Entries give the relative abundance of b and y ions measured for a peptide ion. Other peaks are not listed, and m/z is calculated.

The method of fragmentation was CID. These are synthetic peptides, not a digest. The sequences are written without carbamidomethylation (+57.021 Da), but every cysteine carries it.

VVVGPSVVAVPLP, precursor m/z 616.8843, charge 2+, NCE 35
229.155|11% y2, 298.213|2% b3,
326.207|38% y3, 355.234|3% b4,
425.276|6% y4, 452.287|3% b5,
496.313|11% y5, 539.319|8% b6,
595.381|100% y6, 638.387|60% b7,
737.456|7% b8, 808.493|5% b9,
878.535|3% y9, 907.561|58% b10,
935.556|8% y10, 1004.614|23% b11,
1117.698|43% b12

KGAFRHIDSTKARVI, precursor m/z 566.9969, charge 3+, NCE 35
229.658|2% y4++, 293.705|3% y5++,
344.229|3% y6++, 349.198|3% b6++,
387.271|27% y3, 404.229|3% b4,
405.740|8% b7++, 445.259|5% y8++,
458.309|14% y4, 463.254|34% b8++,
501.801|36% y9++, 506.770|3% b9++,
560.330|3% b5, 586.404|8% y5,
621.341|5% b11++, 648.381|3% y11++,
687.451|6% y6, 697.389|2% b6,
721.915|5% y12++, 734.910|1% b13++,
757.434|12% y13++, 774.483|23% y7,
784.444|2% b14++, 785.944|100% y14++,
810.473|2% b7, 889.510|9% y8,
925.500|13% b8, 1002.594|1% y9

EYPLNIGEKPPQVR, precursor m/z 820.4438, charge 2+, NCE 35
499.299|6% y4, 503.250|3% b4,
512.301|1% y9++, 569.322|6% y10++,
596.352|82% y5, 617.293|4% b5,
674.391|100% y12++, 683.854|3% b12++,
724.446|25% y6, 730.377|10% b6,
733.388|1% b13++, 755.922|16% y13++,
853.489|7% y7, 910.510|39% y8,
916.441|9% b8, 1023.595|15% y9,
1044.536|9% b9, 1137.637|9% y10,
1141.589|3% b10, 1250.722|1% y11,
1347.774|4% y12, 1465.769|1% b13

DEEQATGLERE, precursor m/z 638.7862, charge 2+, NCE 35
245.077|15% b2, 304.162|27% y2,
374.119|20% b3, 433.204|48% y3,
452.230|3% y8++, 502.178|23% b4,
516.751|21% y9++, 546.288|24% y4,
565.260|84% b10++, 573.215|54% b5,
581.273|8% y10++, 603.310|99% y5,
674.263|40% b6, 704.357|100% y6,
731.284|8% b7, 775.394|67% y7,
844.368|28% b8, 903.453|37% y8,
973.411|19% b9, 1032.496|16% y9,
1129.512|12% b10

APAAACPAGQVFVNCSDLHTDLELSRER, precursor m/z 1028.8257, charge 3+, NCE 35
311.171|2% b4, 382.208|2% b5,
451.756|2% y7++, 542.239|5% b6,
628.323|2% y10++, 684.865|7% y11++,
895.409|1% b10, 902.505|13% y7,
922.931|5% y15++, 972.466|4% y16++,
994.477|2% b11, 1017.532|2% y8,
1046.000|7% y17++, 1091.986|3% b21++,
1095.534|7% y18++, 1159.563|3% y19++,
1188.074|10% y20++, 1223.593|5% y21++,
1240.614|2% b13, 1272.119|100% y22++,
1352.134|37% y23++, 1368.723|3% y11,
1387.653|23% y24++, 1423.171|9% y25++,
1455.679|2% b27++, 1458.690|9% y26++

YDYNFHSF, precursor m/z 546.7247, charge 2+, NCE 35
166.086|7% y1, 253.118|6% y2,
269.126|1% y4++, 279.098|35% b2,
390.177|15% y3, 407.680|8% y6++,
420.669|2% b6++, 442.161|17% b3,
464.185|39% b7++, 465.193|11% y7++,
537.246|100% y4, 556.204|3% b4,
651.289|23% y5, 703.272|5% b5,
814.352|87% y6, 840.331|6% b6,
927.363|11% b7, 929.379|12% y7

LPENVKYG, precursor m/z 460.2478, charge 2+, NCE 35
211.144|4% b2, 239.103|9% y2,
340.187|3% b3, 341.200|1% b6++,
367.198|5% y3, 403.706|100% y7++,
422.732|8% b7++, 553.298|4% b5,
580.309|5% y5, 681.393|9% b6,
709.352|12% y6, 806.404|10% y7

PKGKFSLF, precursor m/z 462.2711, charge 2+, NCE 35
166.086|17% y1, 226.155|28% b2,
279.170|9% y2, 279.674|2% b5++,
283.176|2% b3, 366.202|22% y3,
379.732|88% b7++, 411.271|8% b4,
413.745|30% y7++, 513.271|3% y4,
558.340|6% b5, 641.366|2% y5,
645.372|9% b6, 698.387|100% y6,
758.456|33% b7, 826.482|14% y7

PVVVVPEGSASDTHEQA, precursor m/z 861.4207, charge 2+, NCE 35
296.197|10% b3, 395.265|20% b4,
484.215|1% y4, 494.334|24% b5,
585.263|4% y5, 591.386|1% b6,
614.757|4% y12++, 664.292|2% y13++,
688.346|1% b14++, 700.290|3% y6,
713.826|1% y14++, 720.429|2% b7,
752.868|3% b15++, 763.360|4% y15++,
777.451|2% b8, 787.322|5% y7,
812.894|3% y16++, 816.897|12% b16++,
935.520|2% b10, 945.391|3% y9,
1002.412|5% y10, 1022.552|2% b11,
1131.455|2% y11, 1137.579|4% b12,
1228.508|100% y12, 1238.626|1% b13,
1327.576|14% y13, 1426.645|7% y14,
1504.728|1% b15, 1525.713|2% y15

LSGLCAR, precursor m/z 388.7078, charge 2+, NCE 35
175.119|5% y1, 201.123|35% b2,
246.156|4% y2, 258.145|4% b3,
260.139|3% y4++, 288.650|6% y5++,
332.166|6% y6++, 371.229|26% b4,
406.187|25% y3, 519.271|6% y4,
531.260|2% b5, 576.292|100% y5,
602.297|2% b6, 663.324|30% y6